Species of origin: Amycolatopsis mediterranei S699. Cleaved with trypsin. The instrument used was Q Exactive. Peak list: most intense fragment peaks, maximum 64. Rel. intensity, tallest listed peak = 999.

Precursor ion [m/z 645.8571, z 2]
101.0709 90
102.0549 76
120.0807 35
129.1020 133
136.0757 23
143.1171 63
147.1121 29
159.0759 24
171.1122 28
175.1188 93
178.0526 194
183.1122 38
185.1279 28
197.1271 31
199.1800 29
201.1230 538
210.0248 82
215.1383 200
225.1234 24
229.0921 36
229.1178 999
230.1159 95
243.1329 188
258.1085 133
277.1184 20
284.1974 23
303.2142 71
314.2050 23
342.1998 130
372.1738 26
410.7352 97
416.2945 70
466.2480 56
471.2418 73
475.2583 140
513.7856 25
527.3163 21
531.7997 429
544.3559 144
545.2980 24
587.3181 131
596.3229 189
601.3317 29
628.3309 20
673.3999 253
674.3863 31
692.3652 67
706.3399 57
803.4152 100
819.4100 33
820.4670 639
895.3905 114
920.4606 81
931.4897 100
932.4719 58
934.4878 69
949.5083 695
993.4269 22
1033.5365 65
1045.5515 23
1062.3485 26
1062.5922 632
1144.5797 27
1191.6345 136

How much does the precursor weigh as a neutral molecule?
1289.700 Da, calculated as (m/z − 1.00728) × 2.

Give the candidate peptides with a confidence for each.
VEIEFEQLRK (0.99)

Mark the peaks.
[(229.12, "b2"), (949.51, "y7"), (820.47, "y6"), (1062.59, "y8"), (201.12, "a2"), (531.80, "y8++"), (673.40, "y5"), (215.14, "internal-EI-CO"), (596.32, "y9++"), (243.13, "internal-EI"), (544.36, "y4"), (475.26, "y7++"), (1191.63, "y9"), (129.10, "y1-H2O"), (258.11, "internal-EQ"), (587.32, "y9-H2O++"), (342.20, "b3"), (931.49, "y7-H2O"), (410.74, "y6++"), (101.07, "imm(Q)"), (102.05, "imm(E)"), (471.24, "b4"), (303.21, "y2"), (416.29, "y3"), (932.47, "y7-NH3"), (466.25, "y7-H2O++"), (120.08, "imm(F)"), (147.11, "y1"), (1144.58, "b9"), (372.17, "internal-EIE"), (225.12, "internal-EI-H2O"), (1045.55, "y8-NH3"), (314.21, "a3"), (277.12, "internal-EF")]

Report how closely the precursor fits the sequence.
The error is +1.3 ppm, given a calculated m/z of 645.8563.

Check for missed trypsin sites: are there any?
n = 1; after R9.

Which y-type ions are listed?
y1, y2, y3, y4, y5, y6, y7, y8 and y9.

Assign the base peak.
Identity of m/z 229.1178: b2 - the first 2 residues (VE), charge 1+.